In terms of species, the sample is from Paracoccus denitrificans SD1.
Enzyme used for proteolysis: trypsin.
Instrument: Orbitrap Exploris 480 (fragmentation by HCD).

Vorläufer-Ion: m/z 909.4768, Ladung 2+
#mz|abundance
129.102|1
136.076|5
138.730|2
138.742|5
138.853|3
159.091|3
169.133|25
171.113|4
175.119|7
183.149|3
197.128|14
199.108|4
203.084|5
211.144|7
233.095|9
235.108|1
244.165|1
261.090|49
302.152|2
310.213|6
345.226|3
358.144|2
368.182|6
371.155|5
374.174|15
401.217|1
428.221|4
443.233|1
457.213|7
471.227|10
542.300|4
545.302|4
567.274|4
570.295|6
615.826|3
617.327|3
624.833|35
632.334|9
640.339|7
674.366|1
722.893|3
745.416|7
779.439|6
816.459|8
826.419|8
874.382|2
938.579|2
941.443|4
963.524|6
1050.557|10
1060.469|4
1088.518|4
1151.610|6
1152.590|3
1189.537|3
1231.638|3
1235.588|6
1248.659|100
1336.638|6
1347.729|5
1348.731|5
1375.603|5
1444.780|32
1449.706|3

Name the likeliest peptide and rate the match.
MELPVPTSFALSAEAVR - almost certain

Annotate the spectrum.
mz,ion
169.133,internal PV-CO
171.113,internal AV
175.119,y1
183.149,internal LP-CO
197.128,internal PV
199.108,internal PT
211.144,internal LP
233.095,a2
235.108,internal SF
261.090,b2
310.213,internal LPV
345.226,y3
374.174,b3
443.233,a4
471.227,b4
542.300,a5
545.302,y5
570.295,b5
615.826,y12-H2O 2+
617.327,internal PTSFAL
624.833,y12 2+
632.334,y6
674.366,y13 2+
722.893,y14 2+
745.416,y7
779.439,y15 2+
816.459,y8
963.524,y9
1050.557,y10
1151.610,y11
1231.638,y12-NH3
1248.659,y12
1347.729,y13
1348.731,y13 iso1
1444.780,y14

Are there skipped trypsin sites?
None present.

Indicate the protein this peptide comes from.
Pyruvate, phosphate dikinase (Pden_0541, A1AZF9), residues 37 to 53.